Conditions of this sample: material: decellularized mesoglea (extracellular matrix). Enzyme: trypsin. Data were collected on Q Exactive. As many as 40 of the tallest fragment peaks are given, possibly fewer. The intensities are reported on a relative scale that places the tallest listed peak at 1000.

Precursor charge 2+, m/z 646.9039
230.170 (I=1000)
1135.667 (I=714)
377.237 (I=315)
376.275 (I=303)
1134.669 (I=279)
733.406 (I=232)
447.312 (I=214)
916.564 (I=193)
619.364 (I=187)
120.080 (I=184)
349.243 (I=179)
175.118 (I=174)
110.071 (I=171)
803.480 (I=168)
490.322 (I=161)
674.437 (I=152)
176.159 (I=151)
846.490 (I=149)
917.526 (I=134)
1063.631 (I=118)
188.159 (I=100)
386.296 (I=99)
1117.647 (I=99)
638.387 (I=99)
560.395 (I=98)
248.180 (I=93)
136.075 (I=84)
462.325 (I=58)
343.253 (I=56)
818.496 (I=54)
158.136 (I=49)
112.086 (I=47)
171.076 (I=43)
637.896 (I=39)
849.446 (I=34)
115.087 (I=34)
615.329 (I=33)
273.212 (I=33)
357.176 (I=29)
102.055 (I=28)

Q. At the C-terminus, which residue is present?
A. It is lysine (K).

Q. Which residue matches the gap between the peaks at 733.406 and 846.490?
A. Observed 113.084, residue mass 113.084, matched to leucine or isoleucine (L/I).

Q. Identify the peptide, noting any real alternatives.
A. (+229.16)-FLENLAK(+229.16) [very strong, 99%]

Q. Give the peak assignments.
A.
230.170  intact tag
377.237  b1
376.275  y1
733.406  b4
447.312  y2
916.564  y6
619.364  b3
120.080  imm F
349.243  a1
803.480  y5
490.322  b2
674.437  y4
846.490  b5
917.526  b6
638.387  parent-NH3++
560.395  y3
462.325  a2
818.496  a5
637.896  parent-H2O++
357.176  internal LEN
102.055  imm E

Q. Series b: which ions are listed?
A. b1, b2, b3, b4, b5 and b6.

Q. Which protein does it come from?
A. Anoctamin (NEMVEDRAFT_v1g79192, A7REV0), residues 24 to 30.

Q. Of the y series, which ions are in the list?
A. y1, y2, y3, y4, y5 and y6.

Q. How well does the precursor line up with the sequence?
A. m/z (calc) = 646.9026; error = +2.1 ppm.